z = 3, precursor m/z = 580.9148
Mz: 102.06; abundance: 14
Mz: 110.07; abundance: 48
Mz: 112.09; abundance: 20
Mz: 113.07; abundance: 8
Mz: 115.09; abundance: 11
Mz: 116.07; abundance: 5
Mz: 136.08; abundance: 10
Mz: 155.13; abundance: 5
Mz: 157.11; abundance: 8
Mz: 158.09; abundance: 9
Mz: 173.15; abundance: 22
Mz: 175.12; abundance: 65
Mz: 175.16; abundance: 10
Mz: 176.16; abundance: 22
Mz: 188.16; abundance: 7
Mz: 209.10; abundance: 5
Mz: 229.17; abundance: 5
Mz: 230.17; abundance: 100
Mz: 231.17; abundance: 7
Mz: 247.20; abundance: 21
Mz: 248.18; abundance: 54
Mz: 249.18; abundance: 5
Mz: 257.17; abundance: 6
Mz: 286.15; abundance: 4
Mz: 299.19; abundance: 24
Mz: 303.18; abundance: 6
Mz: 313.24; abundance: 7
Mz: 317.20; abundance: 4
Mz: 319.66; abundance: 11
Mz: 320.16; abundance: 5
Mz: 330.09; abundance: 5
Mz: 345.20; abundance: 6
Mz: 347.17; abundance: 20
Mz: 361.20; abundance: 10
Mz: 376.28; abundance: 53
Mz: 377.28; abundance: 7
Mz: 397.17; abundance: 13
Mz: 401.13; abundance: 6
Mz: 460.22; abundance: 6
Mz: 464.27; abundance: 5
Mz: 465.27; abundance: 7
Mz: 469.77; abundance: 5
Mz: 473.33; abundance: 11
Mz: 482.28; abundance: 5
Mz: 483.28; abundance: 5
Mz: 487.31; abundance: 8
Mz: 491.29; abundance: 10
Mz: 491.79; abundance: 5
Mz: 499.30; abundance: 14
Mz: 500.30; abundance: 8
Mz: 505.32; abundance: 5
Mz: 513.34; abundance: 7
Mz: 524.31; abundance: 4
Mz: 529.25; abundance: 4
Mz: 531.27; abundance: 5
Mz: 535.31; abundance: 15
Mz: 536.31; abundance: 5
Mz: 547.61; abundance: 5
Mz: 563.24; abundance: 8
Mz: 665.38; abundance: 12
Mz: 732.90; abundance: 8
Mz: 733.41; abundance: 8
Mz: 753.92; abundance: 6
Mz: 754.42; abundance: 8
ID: [TMT6plex]-S[Phospho]PWPVS[Phospho]S[Phospho]ALTAR
Probability: 0.98
Mods: a TMT 6/10/11-plex tag on the N-terminus, phosphorylation on S1, phosphorylation on S6 and phosphorylation on S7 | Calculated monoisotopic mass: 1739.7289 Da | Explained intensity: 17% | Bond coverage: 4 of 11 | Protein's organism: Homo sapiens | Precursor neutral mass: 1739.723 Da
Fragment ions:
Mz: 102.06; abundance: 14; assignment: unassigned
Mz: 110.07; abundance: 48; assignment: unassigned
Mz: 112.09; abundance: 20; assignment: unassigned
Mz: 113.07; abundance: 8; assignment: unassigned
Mz: 115.09; abundance: 11; assignment: unassigned
Mz: 116.07; abundance: 5; assignment: unassigned
Mz: 136.08; abundance: 10; assignment: unassigned
Mz: 155.13; abundance: 5; assignment: unassigned
Mz: 157.11; abundance: 8; assignment: y1-H2O
Mz: 158.09; abundance: 9; assignment: y1-NH3
Mz: 173.15; abundance: 22; assignment: unassigned
Mz: 175.12; abundance: 65; assignment: y1
Mz: 175.16; abundance: 10; assignment: unassigned
Mz: 176.16; abundance: 22; assignment: unassigned
Mz: 188.16; abundance: 7; assignment: unassigned
Mz: 209.10; abundance: 5; assignment: unassigned
Mz: 229.17; abundance: 5; assignment: y2-NH3
Mz: 230.17; abundance: 100; assignment: unassigned
Mz: 231.17; abundance: 7; assignment: unassigned
Mz: 247.20; abundance: 21; assignment: unassigned
Mz: 248.18; abundance: 54; assignment: unassigned
Mz: 249.18; abundance: 5; assignment: unassigned
Mz: 257.17; abundance: 6; assignment: unassigned
Mz: 286.15; abundance: 4; assignment: unassigned
Mz: 299.19; abundance: 24; assignment: unassigned
Mz: 303.18; abundance: 6; assignment: unassigned
Mz: 313.24; abundance: 7; assignment: unassigned
Mz: 317.20; abundance: 4; assignment: unassigned
Mz: 319.66; abundance: 11; assignment: unassigned
Mz: 320.16; abundance: 5; assignment: unassigned
Mz: 330.09; abundance: 5; assignment: unassigned
Mz: 345.20; abundance: 6; assignment: unassigned
Mz: 347.17; abundance: 20; assignment: y3
Mz: 361.20; abundance: 10; assignment: unassigned
Mz: 376.28; abundance: 53; assignment: unassigned
Mz: 377.28; abundance: 7; assignment: unassigned
Mz: 397.17; abundance: 13; assignment: b1
Mz: 401.13; abundance: 6; assignment: unassigned
Mz: 460.22; abundance: 6; assignment: y4
Mz: 464.27; abundance: 5; assignment: unassigned
Mz: 465.27; abundance: 7; assignment: unassigned
Mz: 469.77; abundance: 5; assignment: unassigned
Mz: 473.33; abundance: 11; assignment: b6-H3PO4^2
Mz: 482.28; abundance: 5; assignment: y9-H3PO4^2
Mz: 483.28; abundance: 5; assignment: unassigned
Mz: 487.31; abundance: 8; assignment: unassigned
Mz: 491.29; abundance: 10; assignment: unassigned
Mz: 491.79; abundance: 5; assignment: unassigned
Mz: 499.30; abundance: 14; assignment: unassigned
Mz: 500.30; abundance: 8; assignment: unassigned
Mz: 505.32; abundance: 5; assignment: unassigned
Mz: 513.34; abundance: 7; assignment: unassigned
Mz: 524.31; abundance: 4; assignment: unassigned
Mz: 529.25; abundance: 4; assignment: unassigned
Mz: 531.27; abundance: 5; assignment: unassigned
Mz: 535.31; abundance: 15; assignment: unassigned
Mz: 536.31; abundance: 5; assignment: unassigned
Mz: 547.61; abundance: 5; assignment: unassigned
Mz: 563.24; abundance: 8; assignment: unassigned
Mz: 665.38; abundance: 12; assignment: unassigned
Mz: 732.90; abundance: 8; assignment: unassigned
Mz: 733.41; abundance: 8; assignment: unassigned
Mz: 753.92; abundance: 6; assignment: unassigned
Mz: 754.42; abundance: 8; assignment: unassigned

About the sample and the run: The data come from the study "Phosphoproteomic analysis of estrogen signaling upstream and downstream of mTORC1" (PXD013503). The biological material was derived from Homo sapiens. Which instrument? Q Exactive. MS2 resolution: low (0.5 m/z tolerance).